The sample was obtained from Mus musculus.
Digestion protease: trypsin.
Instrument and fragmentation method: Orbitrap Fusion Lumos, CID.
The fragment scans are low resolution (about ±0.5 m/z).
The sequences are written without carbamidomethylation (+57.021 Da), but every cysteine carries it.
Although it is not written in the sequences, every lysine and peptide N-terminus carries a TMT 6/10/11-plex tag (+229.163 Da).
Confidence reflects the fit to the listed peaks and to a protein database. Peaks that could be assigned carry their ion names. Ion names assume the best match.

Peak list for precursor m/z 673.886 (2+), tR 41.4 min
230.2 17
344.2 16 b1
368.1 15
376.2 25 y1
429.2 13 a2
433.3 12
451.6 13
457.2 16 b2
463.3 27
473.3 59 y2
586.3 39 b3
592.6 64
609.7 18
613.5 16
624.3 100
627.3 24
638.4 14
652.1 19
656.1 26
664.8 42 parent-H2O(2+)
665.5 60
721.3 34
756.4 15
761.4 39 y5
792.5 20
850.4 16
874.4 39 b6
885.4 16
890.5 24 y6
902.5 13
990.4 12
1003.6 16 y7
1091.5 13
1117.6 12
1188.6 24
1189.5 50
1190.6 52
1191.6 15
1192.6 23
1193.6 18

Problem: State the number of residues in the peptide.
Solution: Residue count: 8.

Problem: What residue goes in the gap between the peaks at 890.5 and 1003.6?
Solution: Taking the difference yields 113.1, in agreement with leucine or isoleucine (L/I), residue mass 113.1.

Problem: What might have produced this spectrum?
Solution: NLESSNPK - confident

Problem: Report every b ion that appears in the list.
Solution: b1, b2, b3 and b6.

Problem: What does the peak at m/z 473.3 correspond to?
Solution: The signal at m/z 473.3 corresponds to y2, namely the last 2 residues (PK), charge 1+.

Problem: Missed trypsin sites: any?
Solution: None were missed.

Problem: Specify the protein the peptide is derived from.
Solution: Laminin subunit gamma-1 (Lamc1, P02468), residues 481 to 488.